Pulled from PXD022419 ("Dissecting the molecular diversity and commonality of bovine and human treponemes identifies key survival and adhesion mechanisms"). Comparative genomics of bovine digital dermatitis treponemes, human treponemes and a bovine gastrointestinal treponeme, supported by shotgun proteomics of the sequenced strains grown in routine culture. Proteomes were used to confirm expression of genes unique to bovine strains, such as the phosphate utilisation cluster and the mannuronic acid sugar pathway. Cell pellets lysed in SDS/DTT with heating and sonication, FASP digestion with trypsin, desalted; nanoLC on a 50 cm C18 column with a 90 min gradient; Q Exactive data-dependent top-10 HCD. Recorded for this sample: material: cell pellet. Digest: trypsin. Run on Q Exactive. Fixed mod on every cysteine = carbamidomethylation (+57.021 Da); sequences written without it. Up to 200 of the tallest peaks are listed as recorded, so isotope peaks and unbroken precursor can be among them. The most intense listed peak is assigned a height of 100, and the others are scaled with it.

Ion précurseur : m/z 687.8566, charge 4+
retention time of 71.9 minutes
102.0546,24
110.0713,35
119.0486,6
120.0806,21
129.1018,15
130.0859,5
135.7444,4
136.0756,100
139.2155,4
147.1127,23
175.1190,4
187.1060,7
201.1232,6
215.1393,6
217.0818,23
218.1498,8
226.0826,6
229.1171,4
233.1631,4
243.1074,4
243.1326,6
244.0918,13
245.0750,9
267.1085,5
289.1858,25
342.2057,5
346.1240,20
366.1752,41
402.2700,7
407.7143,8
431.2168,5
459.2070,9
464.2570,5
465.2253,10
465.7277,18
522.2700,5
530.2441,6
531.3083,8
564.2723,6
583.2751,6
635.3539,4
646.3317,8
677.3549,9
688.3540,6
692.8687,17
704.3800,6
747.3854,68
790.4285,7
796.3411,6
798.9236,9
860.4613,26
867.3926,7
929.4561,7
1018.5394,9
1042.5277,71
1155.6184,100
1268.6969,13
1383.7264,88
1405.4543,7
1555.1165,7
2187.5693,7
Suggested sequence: VEHPISHELLIDVNEYITDEIAAK
ID confidence: firm
Alternatives: none
Elemental formula: C123H194N30O41; Calculated monoisotopic mass: 2747.4018 Da; Share of listed intensity explained: 81%; Backbone bonds with an ion: 16 of 23; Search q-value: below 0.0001; Observed mass: 2747.397 Da; Order not shown by the fragments: V1-E2, P4-E8, V13-N14, E15-Y16
Identified fragments: Imm-E = 102.0546; Imm-H = 110.0713; y1-H2O = 129.1018; y1-NH3 = 130.0859; Imm-Y = 136.0756; y1 = 147.1127; a2 = 201.1232; int(IT) = 215.1393; int(TD) = 217.0818; y2 = 218.1498; int(NE-H2O) = 226.0826; b2 = 229.1171; int(EL) = 243.1326; int(NE) = 244.0918; int(DE) = 245.0750; int(EH) = 267.1085; y3 = 289.1858; int(TDE) = 346.1240; b3 = 366.1752; y4 = 402.2700; int(ITDE) = 459.2070; b8²⁺ = 465.2253; y5 = 531.3083; int(PISHE) = 564.2723; y6 = 646.3317; int(PISHEL) = 677.3549; y7 = 747.3854; b14²⁺ = 798.9236; y8 = 860.4613; b8 = 929.4561; b9 = 1042.5277; b10 = 1155.6184; b11 = 1268.6969; b12 = 1383.7264